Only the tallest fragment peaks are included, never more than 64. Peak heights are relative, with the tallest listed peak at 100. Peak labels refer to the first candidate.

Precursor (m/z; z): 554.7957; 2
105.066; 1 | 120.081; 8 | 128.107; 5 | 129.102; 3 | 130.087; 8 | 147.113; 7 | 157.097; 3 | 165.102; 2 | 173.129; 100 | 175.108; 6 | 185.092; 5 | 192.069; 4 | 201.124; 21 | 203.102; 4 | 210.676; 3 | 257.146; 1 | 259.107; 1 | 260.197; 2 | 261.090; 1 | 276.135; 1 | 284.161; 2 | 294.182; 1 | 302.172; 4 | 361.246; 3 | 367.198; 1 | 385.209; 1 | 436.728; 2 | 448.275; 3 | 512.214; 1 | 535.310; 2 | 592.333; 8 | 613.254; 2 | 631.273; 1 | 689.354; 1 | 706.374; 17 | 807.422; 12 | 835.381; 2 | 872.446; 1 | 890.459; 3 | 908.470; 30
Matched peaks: y1 at 147.113, y2 at 260.197, y3 at 361.246, y4 at 448.275, y5 at 535.310, y6 at 592.333, y7 at 706.374, y8 at 807.422, y9 at 908.470, b2 at 201.124, b3 at 302.172, y1-H2O at 129.102, y1-NH3 at 130.087, y9-H2O at 890.459, b3-H2O at 284.161, b4-H2O at 385.209, a2 at 173.129, internal TT-CO at 175.108, internal TT-H2O at 185.092, internal TT at 203.102
Peptide: SITTNGSSTIK
Est. probability: 99%
PTMs: none | Molecular formula: C45H81N13O19 | Mass error: -0.3 ppm | Matched intensity: 85% | Bond coverage: 9 of 10 | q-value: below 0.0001

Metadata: Sample source (organism): Bacillus subtilis subsp. subtilis str. 168. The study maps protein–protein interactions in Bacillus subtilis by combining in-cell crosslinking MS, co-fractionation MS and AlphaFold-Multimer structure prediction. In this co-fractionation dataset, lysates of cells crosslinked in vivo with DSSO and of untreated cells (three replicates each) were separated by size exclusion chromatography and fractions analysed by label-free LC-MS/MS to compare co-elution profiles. Recorded for this sample: strain: 168. Proteolysis was carried out with trypsin. MS/MS acquired on Q Exactive.